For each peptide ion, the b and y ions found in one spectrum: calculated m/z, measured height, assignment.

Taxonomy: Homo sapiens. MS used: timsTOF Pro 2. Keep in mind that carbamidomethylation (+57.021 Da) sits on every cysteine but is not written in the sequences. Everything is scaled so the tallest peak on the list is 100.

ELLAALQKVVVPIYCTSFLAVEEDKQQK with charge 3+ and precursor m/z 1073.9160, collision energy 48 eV
243.134 : 64 <b2+>
275.171 : 49 <y2+>
434.269 : 97 <b8++>
498.292 : 32 <b5+>
502.256 : 39 <y8++>
531.325 : 100 <y4+>
594.317 : 42 <y10++>
631.398 : 16 <b12++>
667.851 : 32 <y11++>
711.367 : 16 <y12++>
739.435 : 78 <b7+>
775.394 : 38 <y6+>
841.906 : 32 <y14++>
966.598 : 36 <b9+>
1003.505 : 58 <y8+>
1065.667 : 27 <b10+>
1073.603 : 14 <b19++>
1074.543 : 14 <y9+>
1078.041 : 34 <y18++>
1127.575 : 31 <y19++>
1164.735 : 31 <b11+>
1177.109 : 72 <y20++>
1187.627 : 36 <y10+>
1241.156 : 28 <y21++>
1305.186 : 55 <y22++>
1334.695 : 35 <y11+>
1409.259 : 28 <b25++>
1421.727 : 15 <y12+>
1522.775 : 32 <y13+>

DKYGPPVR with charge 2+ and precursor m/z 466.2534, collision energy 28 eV
244.129 : 3 <b2+>
371.240 : 7 <y3+>
407.193 : 10 <b3+>
464.214 : 12 <b4+>
468.293 : 27 <y4+>
525.314 : 52 <y5+>
561.267 : 8 <b5+>
688.378 : 100 <y6+>

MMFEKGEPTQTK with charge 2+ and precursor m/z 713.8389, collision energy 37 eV
263.088 : 62 <b2+>
376.219 : 83 <y3+>
410.157 : 78 <b3+>
477.267 : 94 <y4+>
539.199 : 100 <b4+>
574.320 : 68 <y5+>
667.294 : 43 <b5+>
703.362 : 48 <y6+>
724.316 : 17 <b6+>
760.384 : 35 <y7+>
853.358 : 16 <b7+>
888.479 : 83 <y8+>
1017.521 : 79 <y9+>
1164.589 : 97 <y10+>
1295.630 : 67 <y11+>

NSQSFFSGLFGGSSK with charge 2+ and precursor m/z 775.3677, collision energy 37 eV
202.082 : 6 <b2+>
321.177 : 25 <y3+>
330.141 : 37 <b3+>
378.198 : 23 <y4+>
417.173 : 7 <b4+>
435.220 : 58 <y5+>
564.241 : 5 <b5+>
582.288 : 47 <y6+>
695.372 : 22 <y7+>
711.310 : 15 <b6+>
752.394 : 22 <y8+>
839.426 : 59 <y9+>
986.494 : 43 <y10+>
1133.563 : 49 <y11+>
1220.595 : 100 <y12+>
1229.559 : 10 <b12+>
1348.653 : 17 <y13+>

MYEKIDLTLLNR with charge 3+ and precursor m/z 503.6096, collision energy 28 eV
365.235 : 58 <y6++>
402.246 : 100 <y3+>
515.330 : 14 <y4+>
543.338 : 65 <y9++>
607.859 : 94 <y10++>
616.378 : 73 <y5+>
780.360 : 56 <b6+>
844.489 : 33 <y7+>
957.573 : 40 <y8+>
1107.575 : 14 <b9+>

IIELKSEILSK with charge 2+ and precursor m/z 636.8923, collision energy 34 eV
234.145 : 17 <y2+>
347.229 : 68 <y3+>
356.218 : 17 <b3+>
460.313 : 70 <y4+>
469.302 : 41 <b4+>
597.397 : 33 <b5+>
676.388 : 89 <y6+>
804.483 : 80 <y7+>
813.472 : 18 <b7+>
917.567 : 52 <y8+>
926.556 : 33 <b8+>
1046.609 : 100 <y9+>

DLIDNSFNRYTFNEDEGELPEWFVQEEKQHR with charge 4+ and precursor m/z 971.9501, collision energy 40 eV
229.118 : 26 <b2+>
457.229 : 23 <b4+>
568.331 : 24 <y4+>
571.272 : 61 <b5+>
600.810 : 63 <y9++>
619.794 : 41 <b10++>
658.304 : 42 <b6+>
670.318 : 70 <b11++>
805.373 : 61 <b7+>
806.897 : 29 <y12++>
863.439 : 35 <y13++>
865.394 : 47 <b14++>
919.416 : 38 <b8+>
927.960 : 10 <y14++>
954.475 : 37 <y7+>
956.471 : 48 <y15++>
1020.992 : 38 <y16++>
1075.517 : 11 <b9+>
1078.506 : 100 <y17++>
1080.461 : 23 <b18++>
1143.027 : 77 <y18++>
1200.049 : 39 <y19++>
1200.612 : 11 <y9+>
1238.580 : 26 <b10+>
1273.583 : 52 <y20++>
1339.628 : 10 <b11+>
1486.696 : 13 <b12+>

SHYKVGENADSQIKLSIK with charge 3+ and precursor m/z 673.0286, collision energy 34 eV
347.229 : 28 <y3+>
351.250 : 72 <y6++>
388.162 : 87 <b3+>
458.795 : 29 <y8++>
460.313 : 67 <y4+>
493.738 : 41 <b9++>
516.257 : 64 <b4+>
516.308 : 51 <y9++>
551.252 : 67 <b10++>
551.827 : 47 <y10++>
588.408 : 37 <y5+>
594.768 : 64 <b11++>
608.848 : 38 <y11++>
615.325 : 42 <b5+>
658.797 : 82 <b12++>
672.346 : 30 <b6+>
673.370 : 100 <y12++>
701.492 : 38 <y6+>
715.339 : 42 <b13++>
751.415 : 33 <y14++>
801.389 : 14 <b7+>
815.462 : 30 <y15++>
829.551 : 29 <y7+>
879.444 : 95 <b16++>
896.994 : 33 <y16++>
916.583 : 14 <y8+>
986.469 : 16 <b9+>
1031.609 : 51 <y9+>
1101.496 : 39 <b10+>
1102.647 : 45 <y10+>
1188.528 : 41 <b11+>
1216.690 : 64 <y11+>
1402.754 : 30 <y13+>
1429.671 : 14 <b13+>
1501.822 : 36 <y14+>